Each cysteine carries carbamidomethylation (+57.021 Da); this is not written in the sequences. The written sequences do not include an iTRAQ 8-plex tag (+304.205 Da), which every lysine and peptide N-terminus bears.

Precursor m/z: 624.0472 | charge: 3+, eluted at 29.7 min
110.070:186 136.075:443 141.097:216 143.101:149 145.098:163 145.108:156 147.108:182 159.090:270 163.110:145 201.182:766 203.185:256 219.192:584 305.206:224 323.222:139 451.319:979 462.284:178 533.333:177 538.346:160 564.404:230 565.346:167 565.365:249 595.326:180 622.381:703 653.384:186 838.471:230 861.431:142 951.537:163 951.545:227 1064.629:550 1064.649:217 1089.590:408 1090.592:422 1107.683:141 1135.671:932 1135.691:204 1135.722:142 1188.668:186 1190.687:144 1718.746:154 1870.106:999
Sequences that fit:
1. FRETILALGGGK | 99%
Share of listed intensity explained: 31%; Measured neutral mass: 1869.120 Da
Identified fragments: {"y1": 451.319, "y3": 565.365, "y4": 622.381, "b9++": 653.384, "b4": 838.471, "b5": 951.545, "b6": 1064.649, "a7": 1107.683, "b7": 1135.671}

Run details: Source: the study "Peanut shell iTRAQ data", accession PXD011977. Source species: Arachis hypogaea. The digestion used trypsin. Instrument = TripleTOF 5600.